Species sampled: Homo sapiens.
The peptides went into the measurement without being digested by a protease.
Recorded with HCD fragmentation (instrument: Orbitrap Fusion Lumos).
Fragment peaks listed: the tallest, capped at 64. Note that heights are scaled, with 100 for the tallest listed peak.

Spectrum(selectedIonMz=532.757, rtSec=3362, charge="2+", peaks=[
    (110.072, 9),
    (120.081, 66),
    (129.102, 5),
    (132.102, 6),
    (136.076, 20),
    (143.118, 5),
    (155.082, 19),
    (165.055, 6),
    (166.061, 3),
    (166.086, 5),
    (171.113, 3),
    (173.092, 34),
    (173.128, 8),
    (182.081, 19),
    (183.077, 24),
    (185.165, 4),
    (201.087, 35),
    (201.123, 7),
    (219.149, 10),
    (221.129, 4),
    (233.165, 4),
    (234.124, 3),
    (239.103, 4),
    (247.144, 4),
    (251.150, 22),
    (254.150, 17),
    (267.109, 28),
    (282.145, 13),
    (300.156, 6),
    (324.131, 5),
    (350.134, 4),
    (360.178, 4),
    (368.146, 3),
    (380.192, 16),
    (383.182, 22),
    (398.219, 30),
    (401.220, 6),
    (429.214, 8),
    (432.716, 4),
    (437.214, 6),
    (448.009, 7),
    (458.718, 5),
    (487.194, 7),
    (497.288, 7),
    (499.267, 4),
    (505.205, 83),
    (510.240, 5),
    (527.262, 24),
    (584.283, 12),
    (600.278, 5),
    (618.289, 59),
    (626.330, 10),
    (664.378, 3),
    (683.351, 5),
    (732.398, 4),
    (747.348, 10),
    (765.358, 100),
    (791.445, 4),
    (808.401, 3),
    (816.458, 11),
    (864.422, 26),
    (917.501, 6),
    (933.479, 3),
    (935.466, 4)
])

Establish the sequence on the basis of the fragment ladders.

Precursor at m/z 532.757 and 2+, hence neutral mass 1063.499 Da.

Reading from the C-terminal end, the y series starts at water plus a proton (19.018):
y1 182.081: +163.063 = Y
y2 239.103: +57.022 = G
y3 368.146: +129.043 = E
y4 505.205: +137.059 = H
y5 618.289: +113.084 = L/I
y6 765.358: +147.069 = F
y7 864.422: +99.064 = V
y8 935.466: +71.044 = A
The gap from the last y ion to the whole peptide (MH+) is 129.04, which corresponds to E

b ions: N-terminus first, starting mass one proton (1.007):
b2 201.087: +200.080 = a gap that may be A + E, or C + P (this step gives no order)
b3 300.156: +99.069 = V

Sequence matched: EAVFIHEGY (theoretical mass 1063.497 Da). Note that the steps do not separate L from I.

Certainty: 99%
What each peak is: 182.081 (y1), 239.103 (y2), 368.146 (y3), 505.205 (y4), 618.289 (y5), 765.358 (y6), 383.182 (y6^2), 864.422 (y7), 432.716 (y7^2), 935.466 (y8), 201.087 (b2), 300.156 (b3), 350.134 (y3-H2O), 487.194 (y4-H2O), 600.278 (y5-H2O), 747.348 (y6-H2O), 183.077 (b2-H2O), 282.145 (b3-H2O), 429.214 (b4-H2O), 808.401 (b7-H2O), 173.092 (a2), 143.118 (internal AV-CO), 171.113 (internal AV), 219.149 (internal VF-CO), 247.144 (internal VF), 251.150 (internal IH), 267.109 (internal HE), 324.131 (internal HEG), 380.192 (internal IHE), 398.219 (internal FIH), 437.214 (internal IHEG), 497.288 (internal VFIH), 527.262 (internal FIHE), 110.072 (Imm-H), 120.081 (Imm-F), 136.076 (Imm-Y)